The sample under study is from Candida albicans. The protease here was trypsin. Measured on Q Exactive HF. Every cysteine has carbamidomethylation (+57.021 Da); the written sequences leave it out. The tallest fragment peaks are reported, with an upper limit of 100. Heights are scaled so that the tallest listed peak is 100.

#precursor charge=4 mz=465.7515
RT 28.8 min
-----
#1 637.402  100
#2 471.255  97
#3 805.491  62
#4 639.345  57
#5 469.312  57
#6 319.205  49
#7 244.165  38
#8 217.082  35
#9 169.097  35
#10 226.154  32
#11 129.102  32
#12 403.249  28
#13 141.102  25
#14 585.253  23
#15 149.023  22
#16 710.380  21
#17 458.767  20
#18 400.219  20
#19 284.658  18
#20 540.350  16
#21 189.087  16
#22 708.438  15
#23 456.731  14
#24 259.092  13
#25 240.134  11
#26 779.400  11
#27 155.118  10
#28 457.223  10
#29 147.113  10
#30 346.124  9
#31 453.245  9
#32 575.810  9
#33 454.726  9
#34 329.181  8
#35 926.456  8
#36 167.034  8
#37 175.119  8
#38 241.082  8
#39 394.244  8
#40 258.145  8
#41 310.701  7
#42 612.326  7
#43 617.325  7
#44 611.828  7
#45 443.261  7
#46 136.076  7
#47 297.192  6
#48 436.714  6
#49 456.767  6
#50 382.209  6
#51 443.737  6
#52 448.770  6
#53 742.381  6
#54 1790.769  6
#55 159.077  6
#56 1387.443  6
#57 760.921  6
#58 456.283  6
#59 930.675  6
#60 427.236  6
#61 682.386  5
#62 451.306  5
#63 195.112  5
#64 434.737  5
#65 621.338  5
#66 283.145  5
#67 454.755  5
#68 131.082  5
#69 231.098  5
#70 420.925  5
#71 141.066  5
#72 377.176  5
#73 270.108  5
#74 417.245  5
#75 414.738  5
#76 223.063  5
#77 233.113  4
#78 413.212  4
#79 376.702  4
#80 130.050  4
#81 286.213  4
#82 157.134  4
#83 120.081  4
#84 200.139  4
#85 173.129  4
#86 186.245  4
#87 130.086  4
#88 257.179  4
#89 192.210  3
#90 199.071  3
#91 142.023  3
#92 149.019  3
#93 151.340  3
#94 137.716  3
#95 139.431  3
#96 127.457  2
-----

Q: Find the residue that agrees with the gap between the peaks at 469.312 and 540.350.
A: Observed 71.038, residue mass 71.037, matched to alanine (A).

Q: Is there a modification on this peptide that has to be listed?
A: No, none.

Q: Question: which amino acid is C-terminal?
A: Lysine, K.

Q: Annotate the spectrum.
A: {"y1": 147.113, "y2": 244.165, "y4": 469.312, "y5": 540.350, "y6": 637.402, "y6 2+": 319.205, "y7": 708.438, "y8": 805.491, "y8 2+": 403.249, "y11 2+": 575.810, "b2": 258.145, "b3": 329.181, "b4": 400.219, "b5": 471.255, "b6 2+": 284.658, "b7": 639.345, "b8": 710.380, "b10": 926.456, "y1-H2O": 129.102, "y1-NH3": 130.086, "y2-H2O": 226.154, "y9-H2O 2+": 458.767, "b2-H2O": 240.134, "b4-H2O": 382.209, "b5-H2O": 453.245, "b7-H2O": 621.338, "b9-H2O": 779.400, "b10-H2O 2+": 454.726, "a5": 443.261, "a8": 682.386, "int AS-CO": 131.082, "int AS-H2O": 141.066, "int AP-CO": 141.102, "int AS": 159.077, "int AP": 169.097, "int SE-CO": 189.087, "int SE-H2O": 199.071, "int SE": 217.082, "int EE-CO": 231.098, "int EE-H2O": 241.082, "int EE": 259.092, "int APK": 297.192, "int SEE": 346.124, "int PAPK": 394.244, "int PAASEE": 585.253}

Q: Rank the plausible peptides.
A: KEAAAPAASEEPAPAPKPK (confidence 99%)

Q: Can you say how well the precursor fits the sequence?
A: The calculated m/z comes out at 465.7520, for an error of -1.1 ppm.

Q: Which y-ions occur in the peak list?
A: y1, y2, y4, y5, y6, y7, y8 and y11.

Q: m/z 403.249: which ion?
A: m/z 403.249 is assigned as y8 2+, that is, the last 8 residues (PAPAPKPK), charge 2+.